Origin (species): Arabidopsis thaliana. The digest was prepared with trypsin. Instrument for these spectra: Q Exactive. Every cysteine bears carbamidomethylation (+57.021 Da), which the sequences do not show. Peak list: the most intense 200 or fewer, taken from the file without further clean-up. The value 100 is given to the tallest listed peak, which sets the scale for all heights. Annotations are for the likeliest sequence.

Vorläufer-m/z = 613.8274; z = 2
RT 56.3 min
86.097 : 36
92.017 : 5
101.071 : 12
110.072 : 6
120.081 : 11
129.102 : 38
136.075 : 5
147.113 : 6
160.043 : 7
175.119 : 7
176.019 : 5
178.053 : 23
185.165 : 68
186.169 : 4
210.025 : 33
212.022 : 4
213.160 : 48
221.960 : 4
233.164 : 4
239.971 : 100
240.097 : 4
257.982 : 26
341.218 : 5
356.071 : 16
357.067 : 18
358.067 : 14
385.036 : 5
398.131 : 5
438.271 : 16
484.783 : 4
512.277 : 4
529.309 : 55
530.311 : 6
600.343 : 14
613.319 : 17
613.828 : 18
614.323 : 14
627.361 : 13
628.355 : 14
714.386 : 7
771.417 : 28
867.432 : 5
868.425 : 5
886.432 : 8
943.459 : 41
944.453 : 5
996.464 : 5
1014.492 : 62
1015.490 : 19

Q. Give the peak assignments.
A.
ion	m/z
y1+	175.119
y5+	529.309
y6+	600.343
y7+	714.386
y8+	771.417
y9+	886.432
y10+	943.459
y11+	1014.492
b2+	213.160
b4+	341.218
y5-NH3+	512.277
y9-H2O+	868.425
a2+	185.165
prec++	613.828
imm. L/I	86.097
a2+ 13C	186.169
y5+ 13C	530.311
y11+ 13C	1015.490

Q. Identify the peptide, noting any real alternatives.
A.
* VLAGDGNAPGSIR | secure

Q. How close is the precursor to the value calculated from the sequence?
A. Theory gives m/z 613.8280; the error is then -1.0 ppm.

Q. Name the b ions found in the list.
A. b2 and b4.

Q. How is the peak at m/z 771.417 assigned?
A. Ion: y8+. m/z: 771.417. Corresponds to the last 8 residues (GNAPGSIR), charge 1+.